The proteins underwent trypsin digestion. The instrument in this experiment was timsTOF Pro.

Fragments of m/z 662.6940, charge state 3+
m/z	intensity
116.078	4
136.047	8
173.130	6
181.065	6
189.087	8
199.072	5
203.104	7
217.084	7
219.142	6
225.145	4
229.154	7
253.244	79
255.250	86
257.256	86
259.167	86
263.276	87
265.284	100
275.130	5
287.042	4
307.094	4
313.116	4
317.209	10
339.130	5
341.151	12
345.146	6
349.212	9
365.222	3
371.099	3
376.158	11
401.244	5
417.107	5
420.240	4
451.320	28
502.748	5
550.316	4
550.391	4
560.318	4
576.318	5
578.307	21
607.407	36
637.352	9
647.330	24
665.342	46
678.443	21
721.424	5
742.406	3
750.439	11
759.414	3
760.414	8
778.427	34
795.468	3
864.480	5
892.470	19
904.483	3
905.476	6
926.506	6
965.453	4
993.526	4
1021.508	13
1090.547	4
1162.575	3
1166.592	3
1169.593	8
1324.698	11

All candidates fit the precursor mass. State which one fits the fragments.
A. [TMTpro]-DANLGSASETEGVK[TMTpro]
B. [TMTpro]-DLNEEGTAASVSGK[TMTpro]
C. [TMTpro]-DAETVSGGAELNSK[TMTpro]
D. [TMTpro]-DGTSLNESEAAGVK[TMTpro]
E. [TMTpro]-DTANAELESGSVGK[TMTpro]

Answer: D, [TMTpro]-DGTSLNESEAAGVK[TMTpro].

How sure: confident
Explained peaks: b1 = 420.240 | y1 = 451.320 | a3 = 550.316 | y2 = 550.391 | b3 = 578.307 | y3 = 607.407 | b4-H2O = 647.330 | b4 = 665.342 | y4 = 678.443 | b5-H2O = 760.414 | b5 = 778.427 | b6 = 892.470 | b7 = 1021.508 | b8-H2O = 1090.547